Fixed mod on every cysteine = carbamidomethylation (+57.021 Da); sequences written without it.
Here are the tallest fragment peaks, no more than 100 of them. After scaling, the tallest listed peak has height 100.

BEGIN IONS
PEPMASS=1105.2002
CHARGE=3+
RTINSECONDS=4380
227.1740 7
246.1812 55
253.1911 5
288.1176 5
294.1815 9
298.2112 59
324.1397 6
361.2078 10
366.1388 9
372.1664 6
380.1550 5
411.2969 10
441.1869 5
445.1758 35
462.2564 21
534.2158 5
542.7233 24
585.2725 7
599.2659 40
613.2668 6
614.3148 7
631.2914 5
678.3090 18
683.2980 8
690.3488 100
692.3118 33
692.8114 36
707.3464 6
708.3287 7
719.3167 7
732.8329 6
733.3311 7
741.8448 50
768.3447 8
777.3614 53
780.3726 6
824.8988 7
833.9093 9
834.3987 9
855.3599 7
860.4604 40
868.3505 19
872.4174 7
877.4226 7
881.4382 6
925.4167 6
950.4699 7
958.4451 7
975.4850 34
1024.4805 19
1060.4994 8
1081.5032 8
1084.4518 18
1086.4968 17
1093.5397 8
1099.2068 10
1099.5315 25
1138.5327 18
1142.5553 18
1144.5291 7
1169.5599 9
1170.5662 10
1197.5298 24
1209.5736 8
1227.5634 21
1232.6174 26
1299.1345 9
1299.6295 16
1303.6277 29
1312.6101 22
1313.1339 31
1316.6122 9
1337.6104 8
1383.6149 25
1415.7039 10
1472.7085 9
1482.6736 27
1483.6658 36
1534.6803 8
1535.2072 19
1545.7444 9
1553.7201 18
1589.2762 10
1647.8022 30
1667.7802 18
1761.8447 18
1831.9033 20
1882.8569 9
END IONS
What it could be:
- HSFSTASHNDLWVALSEQAKEDGLPMTDVK: 98%
PTMs: none
Elemental formula: C144H221N39O49S
Theoretical neutral mass: 3312.5721 Da
Matched intensity: 67%
Cleavages seen: 18 of 29
From protein: Aminopeptidase (DPMN_193970, A0A9D3Y1E4)
Residues: 543-572
Peak labels: 690.3488 -> y6; 246.1812 -> y2; 777.3614 -> b14^2; 741.8448 -> b13^2; 599.2659 -> b11^2; 860.4604 -> y8; 1483.6658 -> b13 iso1; 692.8114 -> b12^2 iso1; 445.1758 -> internal PMTD; 975.4850 -> y9; 692.3118 -> b12^2; 1647.8022 -> y15; 1303.6277 -> b24-18^2; 1482.6736 -> b13; 1232.6174 -> y11; 1383.6149 -> b12; 1099.5315 -> prec-17^3; 1197.5298 -> b11; 542.7233 -> b10^2; 1312.6101 -> b24^2; 462.2564 -> y4; 1227.5634 -> b22^2; 1831.9033 -> y17; 1553.7201 -> b14; 1084.4518 -> b10; 1086.4968 -> y10-18; 1099.2068 -> prec-18^3; 361.2078 -> y3; 1882.8569 -> b17; 833.9093 -> b15^2; 683.2980 -> b12-18^2; 1534.6803 -> b28^2; 768.3447 -> b14-18^2; 877.4226 -> b16^2; 824.8988 -> b15-18^2; 855.3599 -> b8; 872.4174 -> y16-17^2; 958.4451 -> y9-17; 733.3311 -> b13-17^2; 613.2668 -> b6-18; 372.1664 -> b3; 707.3464 -> y13-18^2; 732.8329 -> b13-18^2; 534.2158 -> b10-17^2; 631.2914 -> b6; 441.1869 -> b4-18

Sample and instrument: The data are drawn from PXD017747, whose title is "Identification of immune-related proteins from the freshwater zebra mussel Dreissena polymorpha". Taxon: Dreissena polymorpha. Proteins were proteolysed with trypsin. Analysis was carried out on Q Exactive HF.